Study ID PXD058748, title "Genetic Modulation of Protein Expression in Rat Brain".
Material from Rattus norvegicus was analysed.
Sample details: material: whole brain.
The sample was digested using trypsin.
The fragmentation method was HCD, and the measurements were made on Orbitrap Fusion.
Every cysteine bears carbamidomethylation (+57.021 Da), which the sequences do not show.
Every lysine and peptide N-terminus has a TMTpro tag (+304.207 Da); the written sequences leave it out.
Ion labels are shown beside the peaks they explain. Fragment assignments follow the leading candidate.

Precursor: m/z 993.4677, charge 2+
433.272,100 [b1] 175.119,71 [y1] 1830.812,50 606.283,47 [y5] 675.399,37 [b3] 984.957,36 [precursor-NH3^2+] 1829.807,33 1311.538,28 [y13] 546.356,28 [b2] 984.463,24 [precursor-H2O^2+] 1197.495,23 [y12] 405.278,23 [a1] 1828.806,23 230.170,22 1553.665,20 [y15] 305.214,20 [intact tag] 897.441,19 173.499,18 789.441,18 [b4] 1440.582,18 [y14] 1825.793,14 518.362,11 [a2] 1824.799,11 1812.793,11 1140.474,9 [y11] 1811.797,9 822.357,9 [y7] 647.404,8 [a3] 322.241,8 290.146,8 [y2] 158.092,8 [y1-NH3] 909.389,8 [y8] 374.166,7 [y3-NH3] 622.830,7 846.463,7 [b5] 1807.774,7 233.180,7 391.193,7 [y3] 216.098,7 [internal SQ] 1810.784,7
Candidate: QLENGGSSSSESQTDR, probability 99%
Chemical formula: C71[13C]7H129N23[15N]2O35
Error: -2.5 ppm
Bond coverage: 11 of 15
Protein match: Nucleoporin 50 (Nup50, G3V7R1)
Residues: 231-246
Neutral mass: 1984.921 Da
Order taken from the database: G6-S8, S10-E11, S12-Q13